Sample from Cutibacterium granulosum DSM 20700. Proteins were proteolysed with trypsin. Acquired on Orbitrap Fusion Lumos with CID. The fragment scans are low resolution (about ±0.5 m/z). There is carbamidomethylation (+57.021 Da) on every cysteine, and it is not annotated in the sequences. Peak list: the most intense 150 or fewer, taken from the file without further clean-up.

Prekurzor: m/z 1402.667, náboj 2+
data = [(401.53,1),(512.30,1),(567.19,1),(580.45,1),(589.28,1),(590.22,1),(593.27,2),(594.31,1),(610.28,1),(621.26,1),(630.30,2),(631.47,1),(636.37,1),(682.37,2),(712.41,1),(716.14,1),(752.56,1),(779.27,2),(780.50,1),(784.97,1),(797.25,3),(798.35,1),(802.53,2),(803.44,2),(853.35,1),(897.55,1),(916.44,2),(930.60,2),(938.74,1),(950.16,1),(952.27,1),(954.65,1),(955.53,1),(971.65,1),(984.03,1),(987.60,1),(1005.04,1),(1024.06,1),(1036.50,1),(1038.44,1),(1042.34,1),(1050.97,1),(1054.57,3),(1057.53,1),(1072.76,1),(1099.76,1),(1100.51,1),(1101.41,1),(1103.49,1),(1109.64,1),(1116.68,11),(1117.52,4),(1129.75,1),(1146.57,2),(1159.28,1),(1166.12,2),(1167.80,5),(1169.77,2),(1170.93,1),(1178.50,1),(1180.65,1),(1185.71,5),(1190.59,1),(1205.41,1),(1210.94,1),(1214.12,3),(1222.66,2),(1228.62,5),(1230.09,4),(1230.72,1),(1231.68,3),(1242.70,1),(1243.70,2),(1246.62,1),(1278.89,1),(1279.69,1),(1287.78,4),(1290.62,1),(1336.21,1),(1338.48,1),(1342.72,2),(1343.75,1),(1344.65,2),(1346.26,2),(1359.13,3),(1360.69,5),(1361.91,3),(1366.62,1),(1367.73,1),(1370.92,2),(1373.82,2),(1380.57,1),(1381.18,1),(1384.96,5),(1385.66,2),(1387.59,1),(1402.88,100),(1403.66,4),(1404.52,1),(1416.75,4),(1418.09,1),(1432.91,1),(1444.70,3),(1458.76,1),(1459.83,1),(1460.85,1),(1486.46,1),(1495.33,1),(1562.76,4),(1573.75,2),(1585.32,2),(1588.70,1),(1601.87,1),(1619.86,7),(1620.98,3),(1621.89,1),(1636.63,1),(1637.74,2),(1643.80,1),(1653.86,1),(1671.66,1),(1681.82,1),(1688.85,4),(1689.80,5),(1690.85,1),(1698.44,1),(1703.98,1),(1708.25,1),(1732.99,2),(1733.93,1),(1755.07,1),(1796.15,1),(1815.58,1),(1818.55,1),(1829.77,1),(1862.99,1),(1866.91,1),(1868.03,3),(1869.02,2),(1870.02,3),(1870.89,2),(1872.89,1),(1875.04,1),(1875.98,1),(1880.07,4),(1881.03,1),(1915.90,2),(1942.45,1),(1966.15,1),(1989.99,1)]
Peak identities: y3+ +ILR (401.53) | y5+ +TQ (630.30) | y7+ +TA (802.53) | y8+ +Q (930.60) | y9+ +W (1116.68) | y10+ +D (1231.68) | y11+ +E (1360.69) | y13+ +SD (1562.76) | y14+ +G (1619.86) | y15+ +I (1732.99) | y16+ +F (1880.07) | y20++ (1166.12) | y21++ +K (1230.09) | y22++ +D (1287.78) | b6+ (682.37) | b7+ +D (797.25) | b9+ +KF (1072.76) | b10+ +I (1185.71) | b11+ +G (1242.70) | b13+ +SD (1444.70) | b14+ +E (1573.75) | b15+ +D (1688.85) | b16+ +W (1875.04) | y4-NH3+ (512.30) | y11-H2O+ (1342.72) | y12-NH3+ (1458.76) | y16-NH3+ (1862.99) | b5-H2O+ (593.27) | b7-H2O+ (779.27) | b9-H2O+ (1054.57) | b10-H2O+ (1167.80) | b15-NH3+ (1671.66) | a8+ (897.55) | y5+ isotope (631.47) | b7+ isotope (798.35) | y9+ isotope (1117.52) | y11-H2O+ isotope (1343.75) | y14+ isotope (1620.98) | b15+ isotope (1689.80) | y15+ isotope (1733.93) | b16+ isotope (1875.98) | y16+ isotope (1881.03)
Possible sequences:
1. DDDKHADKFIGSDEDWQTATQILR - firm, 99%
Modified residues: none
Calculated mass: 2803.3049 Da
Protein: Threonine--tRNA ligase (thrS, A0A9X5LV16)
Location: 452-475